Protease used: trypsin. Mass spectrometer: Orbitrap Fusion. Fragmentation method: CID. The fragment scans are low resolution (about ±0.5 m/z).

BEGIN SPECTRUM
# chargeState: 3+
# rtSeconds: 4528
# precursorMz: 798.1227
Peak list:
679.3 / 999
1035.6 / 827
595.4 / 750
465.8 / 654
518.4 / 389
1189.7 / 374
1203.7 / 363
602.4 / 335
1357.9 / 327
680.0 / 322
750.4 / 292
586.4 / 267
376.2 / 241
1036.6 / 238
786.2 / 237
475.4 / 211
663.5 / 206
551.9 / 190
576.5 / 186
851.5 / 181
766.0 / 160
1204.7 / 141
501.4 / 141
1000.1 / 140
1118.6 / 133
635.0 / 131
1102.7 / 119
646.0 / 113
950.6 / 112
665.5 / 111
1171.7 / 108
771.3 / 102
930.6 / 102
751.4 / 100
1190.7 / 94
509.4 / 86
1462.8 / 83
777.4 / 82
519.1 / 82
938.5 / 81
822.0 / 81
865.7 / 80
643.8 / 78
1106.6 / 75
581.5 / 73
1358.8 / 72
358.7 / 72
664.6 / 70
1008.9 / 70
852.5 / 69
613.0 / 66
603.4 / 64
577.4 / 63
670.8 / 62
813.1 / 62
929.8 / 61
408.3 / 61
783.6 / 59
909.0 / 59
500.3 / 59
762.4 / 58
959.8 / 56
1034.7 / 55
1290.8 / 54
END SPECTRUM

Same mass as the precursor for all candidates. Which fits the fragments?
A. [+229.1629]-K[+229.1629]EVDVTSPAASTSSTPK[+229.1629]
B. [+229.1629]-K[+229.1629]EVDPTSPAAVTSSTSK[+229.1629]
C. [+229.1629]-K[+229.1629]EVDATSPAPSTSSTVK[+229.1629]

C
Matched b and y ions per candidate: 7 for A, 9 for B and 33 for C.

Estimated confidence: 0.99
What each peak is: b9++ = 679.3 | y8 = 1035.6 | b7++ = 595.4 | b4++ = 465.8 | y8++ = 518.4 | b7 = 1189.7 | y10 = 1203.7 | y10++ = 602.4 | b9 = 1357.9 | y5 = 750.4 | y1 = 376.2 | y8 iso1 = 1036.6 | y2 = 475.4 | y4 = 663.5 | b6++ = 551.9 | y3 = 576.5 | y6 = 851.5 | y10 iso1 = 1204.7 | b5++ = 501.4 | b16-H2O++ = 1000.1 | b8-H2O++ = 635.0 | b6 = 1102.7 | y11++ = 646.0 | b15-H2O++ = 950.6 | b7-H2O = 1171.7 | b11++ = 771.3 | b4 = 930.6 | y5 iso1 = 751.4 | b7 iso1 = 1190.7 | y8-H2O++ = 509.4 | y13 = 1462.8 | y7 = 938.5 | b12++ = 822.0 | b13++ = 865.7 | b8++ = 643.8 | y9 = 1106.6 | b9 iso1 = 1358.8 | b2++ = 358.7 | y4 iso1 = 664.6 | b16++ = 1008.9 | y6 iso1 = 852.5 | y3 iso1 = 577.4 | b12-H2O++ = 813.1 | b3++ = 408.3 | b14++ = 909.0 | b11-H2O++ = 762.4 | b15++ = 959.8 | y11 = 1290.8